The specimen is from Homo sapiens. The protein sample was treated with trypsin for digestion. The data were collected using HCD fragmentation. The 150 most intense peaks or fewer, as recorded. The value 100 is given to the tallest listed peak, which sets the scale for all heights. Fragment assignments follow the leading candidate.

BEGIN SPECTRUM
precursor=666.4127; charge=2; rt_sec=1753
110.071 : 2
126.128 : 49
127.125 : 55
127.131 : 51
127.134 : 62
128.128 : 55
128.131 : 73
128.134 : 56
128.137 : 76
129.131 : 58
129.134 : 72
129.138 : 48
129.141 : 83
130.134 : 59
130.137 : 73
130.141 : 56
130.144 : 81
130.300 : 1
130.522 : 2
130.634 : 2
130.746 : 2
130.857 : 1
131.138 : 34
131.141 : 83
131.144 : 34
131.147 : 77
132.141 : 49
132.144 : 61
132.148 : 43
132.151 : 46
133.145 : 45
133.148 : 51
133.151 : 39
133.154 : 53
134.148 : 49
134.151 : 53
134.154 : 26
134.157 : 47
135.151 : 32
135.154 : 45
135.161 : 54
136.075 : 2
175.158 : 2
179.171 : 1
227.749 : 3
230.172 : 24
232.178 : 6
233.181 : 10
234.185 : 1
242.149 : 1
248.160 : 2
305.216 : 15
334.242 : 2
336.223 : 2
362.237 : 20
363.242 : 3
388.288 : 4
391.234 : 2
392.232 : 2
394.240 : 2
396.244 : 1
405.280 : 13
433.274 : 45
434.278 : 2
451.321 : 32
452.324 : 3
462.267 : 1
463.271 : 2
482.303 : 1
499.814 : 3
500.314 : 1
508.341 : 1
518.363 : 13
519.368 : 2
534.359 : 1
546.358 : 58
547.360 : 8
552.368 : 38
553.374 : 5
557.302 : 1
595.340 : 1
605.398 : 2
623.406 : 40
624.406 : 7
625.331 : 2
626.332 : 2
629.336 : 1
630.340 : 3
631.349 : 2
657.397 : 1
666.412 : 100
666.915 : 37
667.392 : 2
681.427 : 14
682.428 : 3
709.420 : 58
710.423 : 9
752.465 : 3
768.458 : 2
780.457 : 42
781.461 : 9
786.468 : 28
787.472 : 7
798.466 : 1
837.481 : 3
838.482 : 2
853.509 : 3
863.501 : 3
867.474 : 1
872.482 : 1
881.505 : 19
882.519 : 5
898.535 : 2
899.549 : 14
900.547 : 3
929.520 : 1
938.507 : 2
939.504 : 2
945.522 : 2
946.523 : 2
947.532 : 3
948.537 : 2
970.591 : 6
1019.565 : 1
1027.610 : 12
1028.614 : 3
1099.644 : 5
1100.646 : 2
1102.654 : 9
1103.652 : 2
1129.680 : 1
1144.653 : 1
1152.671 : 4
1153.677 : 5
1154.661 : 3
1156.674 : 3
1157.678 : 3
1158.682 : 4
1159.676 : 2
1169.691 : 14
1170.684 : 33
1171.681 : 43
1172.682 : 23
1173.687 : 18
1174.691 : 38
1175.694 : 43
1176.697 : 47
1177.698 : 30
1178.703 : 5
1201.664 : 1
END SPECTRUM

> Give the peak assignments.
m/z 126.128: tag reporter
m/z 127.125: tag reporter
m/z 127.131: tag reporter
m/z 127.134: tag reporter
m/z 128.128: tag reporter
m/z 128.131: tag reporter
m/z 128.134: tag reporter
m/z 128.137: tag reporter
m/z 129.131: tag reporter
m/z 129.134: tag reporter
m/z 129.138: tag reporter
m/z 129.141: tag reporter
m/z 130.134: tag reporter
m/z 130.137: tag reporter
m/z 130.141: tag reporter
m/z 130.144: tag reporter
m/z 131.138: tag reporter
m/z 131.141: tag reporter
m/z 131.144: tag reporter
m/z 131.147: tag reporter
m/z 132.141: tag reporter
m/z 132.144: tag reporter
m/z 132.148: tag reporter
m/z 132.151: tag reporter
m/z 133.145: tag reporter
m/z 133.148: tag reporter
m/z 133.151: tag reporter
m/z 133.154: tag reporter
m/z 134.148: tag reporter
m/z 134.151: tag reporter
m/z 134.154: tag reporter
m/z 134.157: tag reporter
m/z 135.151: tag reporter
m/z 135.154: tag reporter
m/z 135.161: tag reporter
m/z 136.075: immonium Y
m/z 305.216: intact tag
m/z 334.242: a1
m/z 362.237: b1
m/z 363.242: b1 13C
m/z 405.280: a2
m/z 433.274: b2
m/z 434.278: b2 13C
m/z 451.321: y1
m/z 452.324: y1 13C
m/z 518.363: a3
m/z 519.368: a3 13C
m/z 534.359: y2-18
m/z 546.358: b3
m/z 547.360: b3 13C
m/z 552.368: y2
m/z 553.374: y2 13C
m/z 605.398: y3-18
m/z 623.406: y3
m/z 624.406: y3 13C
m/z 666.412: parent^2
m/z 666.915: parent^2 13C
m/z 681.427: a4
m/z 682.428: a4 13C
m/z 709.420: b4
m/z 710.423: b4 13C
m/z 752.465: a5
m/z 768.458: y4-18
m/z 780.457: b5
m/z 781.461: b5 13C
m/z 786.468: y4
m/z 787.472: y4 13C
m/z 853.509: a6
m/z 863.501: b6-18
m/z 881.505: b6
m/z 899.549: y5
m/z 900.547: y5 13C
m/z 970.591: y6

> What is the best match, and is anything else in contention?
(+304.21)-GALYATK(+304.21)
Assignment confidence: firm

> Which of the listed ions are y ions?
y1, y2, y3, y4, y5 and y6.

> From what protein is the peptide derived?
Tetratricopeptide repeat protein 14 (TTC14, Q96N46), residues 348 to 354.

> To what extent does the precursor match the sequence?
Calc. m/z 666.4126, error +0.2 ppm.

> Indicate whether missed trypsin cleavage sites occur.
Missed sites: 0.